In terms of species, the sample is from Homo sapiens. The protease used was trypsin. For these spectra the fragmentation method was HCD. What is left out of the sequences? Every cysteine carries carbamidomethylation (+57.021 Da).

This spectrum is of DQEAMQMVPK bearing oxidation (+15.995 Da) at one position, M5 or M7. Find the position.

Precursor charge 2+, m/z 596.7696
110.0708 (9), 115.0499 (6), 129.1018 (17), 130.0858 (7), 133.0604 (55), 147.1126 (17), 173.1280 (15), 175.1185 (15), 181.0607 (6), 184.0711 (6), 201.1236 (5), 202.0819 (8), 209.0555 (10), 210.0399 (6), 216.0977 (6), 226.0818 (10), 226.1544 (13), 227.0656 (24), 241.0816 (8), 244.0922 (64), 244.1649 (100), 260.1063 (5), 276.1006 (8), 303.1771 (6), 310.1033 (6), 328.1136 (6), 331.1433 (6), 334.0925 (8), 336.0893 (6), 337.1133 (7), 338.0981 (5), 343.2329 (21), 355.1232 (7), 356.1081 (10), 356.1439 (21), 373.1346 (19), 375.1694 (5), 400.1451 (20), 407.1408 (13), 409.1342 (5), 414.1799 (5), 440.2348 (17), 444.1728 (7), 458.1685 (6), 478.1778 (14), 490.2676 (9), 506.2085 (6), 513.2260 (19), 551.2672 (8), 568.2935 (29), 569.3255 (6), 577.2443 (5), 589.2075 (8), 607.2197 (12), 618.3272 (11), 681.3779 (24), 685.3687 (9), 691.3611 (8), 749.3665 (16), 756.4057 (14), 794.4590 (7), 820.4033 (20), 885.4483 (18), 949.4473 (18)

Ion(s) y_4 at 490.2676 and y_5 at 618.3272: match for M7, no match for M5. Modified at M7: DQEAMQM[+15.9949]VPK.

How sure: confident, 99%
Identified fragments: 147.11 [y_1 +K] | 244.16 [y_2 +P] | 343.23 [y_3 +V] | 490.27 [y_4 +M[+15.9949]] | 618.33 [y_5 +Q] | 749.37 [y_6 +M] | 820.40 [y_7 +A] | 949.45 [y_8 +E] | 244.09 [b_2 +DQ] | 373.13 [b_3 +E] | 444.17 [b_4 +A] | 129.10 [y_1-H2O] | 130.09 [y_1-NH3] | 226.15 [y_2-H2O] | 685.37 [y_6-CH4SO] | 756.41 [y_7-CH4SO] | 885.45 [y_8-CH4SO] | 226.08 [b_2-H2O] | 227.07 [b_2-NH3] | 355.12 [b_3-H2O] | 356.11 [b_3-NH3] | 216.10 [a_2] | 260.11 [MQ internal] | 276.10 [QM[+15.9949] internal] | 331.14 [AMQ internal] | 375.17 [QM[+15.9949]V internal] | 407.14 [MQM[+15.9949] internal] | 478.18 [AMQM[+15.9949] internal] | 506.21 [MQM[+15.9949]V internal]